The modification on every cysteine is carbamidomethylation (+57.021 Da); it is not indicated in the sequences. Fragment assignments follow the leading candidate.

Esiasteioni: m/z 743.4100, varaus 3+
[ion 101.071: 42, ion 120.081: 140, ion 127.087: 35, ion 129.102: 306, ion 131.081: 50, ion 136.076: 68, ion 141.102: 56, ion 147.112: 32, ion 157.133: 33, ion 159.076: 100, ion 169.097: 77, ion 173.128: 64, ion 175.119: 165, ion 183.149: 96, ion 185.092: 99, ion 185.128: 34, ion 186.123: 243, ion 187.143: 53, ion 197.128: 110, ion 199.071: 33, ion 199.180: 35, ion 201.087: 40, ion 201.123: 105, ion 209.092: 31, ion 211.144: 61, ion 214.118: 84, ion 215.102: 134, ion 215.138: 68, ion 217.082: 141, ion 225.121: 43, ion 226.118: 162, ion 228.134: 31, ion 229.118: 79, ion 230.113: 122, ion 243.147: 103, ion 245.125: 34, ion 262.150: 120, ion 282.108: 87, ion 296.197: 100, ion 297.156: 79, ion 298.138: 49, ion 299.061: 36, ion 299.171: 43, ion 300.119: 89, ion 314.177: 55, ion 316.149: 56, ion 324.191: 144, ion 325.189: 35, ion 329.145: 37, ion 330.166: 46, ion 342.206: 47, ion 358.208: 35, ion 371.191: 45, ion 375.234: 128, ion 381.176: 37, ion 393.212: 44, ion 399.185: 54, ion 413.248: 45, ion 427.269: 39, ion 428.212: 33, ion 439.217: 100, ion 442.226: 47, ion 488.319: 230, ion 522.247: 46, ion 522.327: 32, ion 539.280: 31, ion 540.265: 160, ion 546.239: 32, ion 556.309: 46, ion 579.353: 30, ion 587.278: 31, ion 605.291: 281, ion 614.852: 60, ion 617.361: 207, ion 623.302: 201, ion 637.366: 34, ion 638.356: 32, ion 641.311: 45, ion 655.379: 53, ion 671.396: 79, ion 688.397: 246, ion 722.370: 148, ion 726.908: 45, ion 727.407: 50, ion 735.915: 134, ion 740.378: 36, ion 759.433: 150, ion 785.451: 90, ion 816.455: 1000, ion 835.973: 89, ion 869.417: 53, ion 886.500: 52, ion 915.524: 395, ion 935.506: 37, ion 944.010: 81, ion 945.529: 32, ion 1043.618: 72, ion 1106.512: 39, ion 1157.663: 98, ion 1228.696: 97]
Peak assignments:
157.13,LA-28 internal
173.13,TV-28 internal
175.12,y1
185.13,LA internal
199.07,DT-18 internal
201.09,AE internal
201.12,TV internal
215.10,VD internal
215.14,a2
217.08,DT internal
225.12,b2-18
228.13,VGA internal
229.12,VE internal
243.15,NK internal
245.13,y2-17
262.15,y2
298.14,VDT-18 internal
299.17,LAN internal
316.15,VDT internal
324.19,b3-18
329.15,GAAE internal
330.17,TVE internal
342.21,b3
358.21,y3-17
375.23,y3
413.25,ANKV internal
428.21,ELAN internal
439.22,b4-18
488.32,y4
540.27,b5-18
614.85,y12^2
617.36,y5
641.31,b6-18
671.40,y13^2
688.40,y6
726.91,y14-18^2
727.41,y14-17^2
735.92,y14^2
740.38,b7-18
759.43,y7
785.45,y15^2
816.46,y8
835.97,y16^2
869.42,b8-18
886.50,y17^2
915.52,y9
935.51,y18-17^2
944.01,y18^2
1043.62,y10
1157.66,y11
1228.70,y12
Likeliest peptide: Q[Deamidated]LVDTTVELANKVGAAEIISR - secure, 98%
Error: +1.0 ppm
Matched intensity: 59%
Taxon: Homo sapiens
Residues the ladder does not order: Q1-V3

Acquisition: Sampled organism(s): Homo sapiens. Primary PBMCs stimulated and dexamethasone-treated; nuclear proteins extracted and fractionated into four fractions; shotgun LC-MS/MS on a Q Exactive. Conditions of this sample: material: peripheral blood mononuclear cells; treatment: inflammatory stimulation plus dexamethasone; extract: nuclear proteins; method: Q Exactive LC-MS/MS. Protease: trypsin. Fragmented by HCD.